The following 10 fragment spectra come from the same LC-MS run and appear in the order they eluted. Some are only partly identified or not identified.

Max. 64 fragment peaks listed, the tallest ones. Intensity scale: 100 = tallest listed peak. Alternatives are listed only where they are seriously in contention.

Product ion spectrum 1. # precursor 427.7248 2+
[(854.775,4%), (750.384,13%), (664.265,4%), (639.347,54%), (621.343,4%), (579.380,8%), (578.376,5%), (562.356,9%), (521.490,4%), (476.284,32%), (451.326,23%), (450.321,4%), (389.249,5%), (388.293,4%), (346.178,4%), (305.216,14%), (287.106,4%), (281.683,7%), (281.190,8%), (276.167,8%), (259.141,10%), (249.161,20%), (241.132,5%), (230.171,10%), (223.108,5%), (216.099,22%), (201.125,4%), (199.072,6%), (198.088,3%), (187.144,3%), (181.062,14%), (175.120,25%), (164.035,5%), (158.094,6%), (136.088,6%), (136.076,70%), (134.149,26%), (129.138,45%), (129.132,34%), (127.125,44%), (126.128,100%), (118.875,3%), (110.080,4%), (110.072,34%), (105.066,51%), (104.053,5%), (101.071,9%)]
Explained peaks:
101.07: imm. Q
136.08: imm. Y
158.09: y1-NH3
175.12: y1
198.09: b2-H2O
199.07: b2-NH3
216.10: b2
259.14: y2-NH3
276.17: y2
389.25: y3
476.28: y4
621.34: y5-H2O
639.35: y5
750.38: y6-NH3
Putative IDs:
#1 SQYSLTR (95%)

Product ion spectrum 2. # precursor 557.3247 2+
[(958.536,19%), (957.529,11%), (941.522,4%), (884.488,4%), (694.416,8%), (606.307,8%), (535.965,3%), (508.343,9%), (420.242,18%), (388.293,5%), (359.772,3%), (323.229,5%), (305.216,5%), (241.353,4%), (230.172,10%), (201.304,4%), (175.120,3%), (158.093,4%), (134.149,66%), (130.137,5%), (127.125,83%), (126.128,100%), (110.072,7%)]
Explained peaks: none
Putative IDs: unknown

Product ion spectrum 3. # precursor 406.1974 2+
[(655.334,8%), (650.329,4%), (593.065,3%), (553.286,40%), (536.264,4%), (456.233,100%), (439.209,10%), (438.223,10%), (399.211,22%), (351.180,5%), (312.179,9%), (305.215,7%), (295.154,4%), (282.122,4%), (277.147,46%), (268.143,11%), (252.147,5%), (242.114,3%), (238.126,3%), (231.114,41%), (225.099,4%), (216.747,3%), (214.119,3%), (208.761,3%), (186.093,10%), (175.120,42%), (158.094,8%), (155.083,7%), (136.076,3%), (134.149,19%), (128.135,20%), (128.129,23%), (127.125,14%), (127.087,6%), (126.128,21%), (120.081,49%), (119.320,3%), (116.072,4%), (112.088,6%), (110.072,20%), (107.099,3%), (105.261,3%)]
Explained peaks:
110.07: imm. H
112.09: imm. R-NH3
120.08: imm. F
127.09: int. PG-CO
155.08: int. PG
158.09: y1-NH3
175.12: y1
225.10: int. SH
231.11: a2
242.11: int. PGS
268.14: y5-H2O++
277.15: y5++
282.12: int. GSH
295.15: y2-NH3
312.18: y2
399.21: y3
438.22: y4-H2O
439.21: y4-NH3
456.23: y4
536.26: y5-NH3
553.29: y5
Putative IDs:
#1 [-17.0265]-QFPGSHR (90%)

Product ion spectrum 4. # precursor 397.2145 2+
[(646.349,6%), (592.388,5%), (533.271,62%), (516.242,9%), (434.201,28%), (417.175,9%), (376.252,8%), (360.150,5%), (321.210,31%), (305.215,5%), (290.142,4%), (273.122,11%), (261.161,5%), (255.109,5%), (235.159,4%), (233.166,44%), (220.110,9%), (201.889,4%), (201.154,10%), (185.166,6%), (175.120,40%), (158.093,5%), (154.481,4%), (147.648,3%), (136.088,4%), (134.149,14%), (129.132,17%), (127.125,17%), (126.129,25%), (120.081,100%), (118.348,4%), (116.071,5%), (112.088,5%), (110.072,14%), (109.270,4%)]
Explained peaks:
112.09: imm. R-NH3
120.08: imm. F
158.09: y1-NH3
175.12: y1
233.17: a2
261.16: b2
273.12: y2-NH3
290.14: y2
360.15: y3-NH3
417.18: y4-NH3
434.20: y4
516.24: y5-NH3
533.27: y5
646.35: y6
Putative IDs:
#1 FIVGSDR (90%)

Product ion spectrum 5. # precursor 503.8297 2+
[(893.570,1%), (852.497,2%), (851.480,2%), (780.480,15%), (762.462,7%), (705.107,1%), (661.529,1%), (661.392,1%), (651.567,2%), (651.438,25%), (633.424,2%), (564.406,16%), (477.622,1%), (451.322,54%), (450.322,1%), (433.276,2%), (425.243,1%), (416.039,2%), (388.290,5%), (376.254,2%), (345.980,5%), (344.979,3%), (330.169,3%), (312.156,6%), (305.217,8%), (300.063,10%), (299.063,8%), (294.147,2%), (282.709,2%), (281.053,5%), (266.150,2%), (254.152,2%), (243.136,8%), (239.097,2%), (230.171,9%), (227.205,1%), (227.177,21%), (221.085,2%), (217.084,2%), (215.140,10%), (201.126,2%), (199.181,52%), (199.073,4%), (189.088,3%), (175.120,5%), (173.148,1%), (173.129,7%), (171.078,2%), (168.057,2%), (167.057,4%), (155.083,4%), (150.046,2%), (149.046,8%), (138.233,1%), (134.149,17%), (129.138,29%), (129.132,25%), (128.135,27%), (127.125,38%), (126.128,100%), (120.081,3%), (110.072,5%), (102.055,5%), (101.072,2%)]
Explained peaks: none
Putative IDs: none found

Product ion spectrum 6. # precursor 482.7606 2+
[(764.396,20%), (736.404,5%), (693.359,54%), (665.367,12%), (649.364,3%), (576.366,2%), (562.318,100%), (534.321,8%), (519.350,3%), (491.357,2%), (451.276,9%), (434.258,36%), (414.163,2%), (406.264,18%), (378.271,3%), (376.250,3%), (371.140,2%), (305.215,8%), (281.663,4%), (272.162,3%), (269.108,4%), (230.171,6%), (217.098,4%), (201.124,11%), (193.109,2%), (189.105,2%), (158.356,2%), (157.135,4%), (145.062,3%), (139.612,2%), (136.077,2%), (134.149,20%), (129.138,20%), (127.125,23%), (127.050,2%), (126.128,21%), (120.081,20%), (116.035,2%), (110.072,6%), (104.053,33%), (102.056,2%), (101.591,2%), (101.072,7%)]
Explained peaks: none
Putative IDs: unknown

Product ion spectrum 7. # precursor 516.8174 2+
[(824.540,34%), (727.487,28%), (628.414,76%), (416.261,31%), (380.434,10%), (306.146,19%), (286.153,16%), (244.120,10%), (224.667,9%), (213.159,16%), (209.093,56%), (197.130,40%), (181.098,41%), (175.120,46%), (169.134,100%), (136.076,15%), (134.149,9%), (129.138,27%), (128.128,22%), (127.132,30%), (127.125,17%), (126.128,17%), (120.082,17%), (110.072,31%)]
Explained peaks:
169.13: int. PV-CO
175.12: y1
181.10: a2
197.13: int. PV
209.09: b2
213.16: int. VI
286.15: y2-NH3
306.15: b3
416.26: y3
628.41: y5
727.49: y6
824.54: y7
Putative IDs:
#1 [-17.0265]-QPPVIVLQR (80%)

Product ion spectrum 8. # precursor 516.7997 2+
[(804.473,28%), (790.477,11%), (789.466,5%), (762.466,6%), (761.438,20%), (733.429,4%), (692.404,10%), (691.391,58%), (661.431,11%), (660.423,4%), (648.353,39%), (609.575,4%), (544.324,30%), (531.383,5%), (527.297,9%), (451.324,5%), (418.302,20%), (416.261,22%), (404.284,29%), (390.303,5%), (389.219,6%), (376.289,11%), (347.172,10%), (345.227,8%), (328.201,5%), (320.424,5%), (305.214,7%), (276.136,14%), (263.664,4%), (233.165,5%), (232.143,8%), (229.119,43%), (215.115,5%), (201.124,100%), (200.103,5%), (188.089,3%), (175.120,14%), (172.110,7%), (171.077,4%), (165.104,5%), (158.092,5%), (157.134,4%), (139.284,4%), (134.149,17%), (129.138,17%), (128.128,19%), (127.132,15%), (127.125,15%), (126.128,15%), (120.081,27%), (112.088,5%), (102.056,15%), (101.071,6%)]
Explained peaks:
101.07: imm. Q
112.09: imm. R-NH3
120.08: imm. F
158.09: y1-NH3
172.11: int. QA-CO
175.12: y1
200.10: int. QA
201.12: a2
215.12: y2-NH3
229.12: b2
232.14: y2
276.14: int. FQ
328.20: y3-NH3
345.23: y3
347.17: int. FQA
389.22: int. LFQ
416.26: y4
527.30: y5-NH3
544.32: y5
691.39: y6
804.47: y7
Putative IDs:
#1 DLLFQALGR (98%)

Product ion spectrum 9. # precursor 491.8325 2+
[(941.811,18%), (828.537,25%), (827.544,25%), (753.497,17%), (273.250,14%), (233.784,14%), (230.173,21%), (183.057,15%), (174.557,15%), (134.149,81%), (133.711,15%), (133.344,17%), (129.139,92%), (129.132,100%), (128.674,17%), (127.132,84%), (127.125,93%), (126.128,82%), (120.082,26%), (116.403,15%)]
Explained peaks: none
Putative IDs: no reliable match

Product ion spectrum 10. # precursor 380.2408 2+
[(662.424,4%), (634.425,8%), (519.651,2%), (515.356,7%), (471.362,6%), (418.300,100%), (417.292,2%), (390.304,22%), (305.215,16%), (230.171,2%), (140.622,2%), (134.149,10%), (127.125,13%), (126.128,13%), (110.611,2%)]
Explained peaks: none
Putative IDs: not identified

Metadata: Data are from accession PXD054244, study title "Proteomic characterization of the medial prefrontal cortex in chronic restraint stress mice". Sampled organism(s): Mus musculus. Sample details: material: medial prefrontal cortex. The protease used was trypsin. The data come from Orbitrap Fusion Lumos.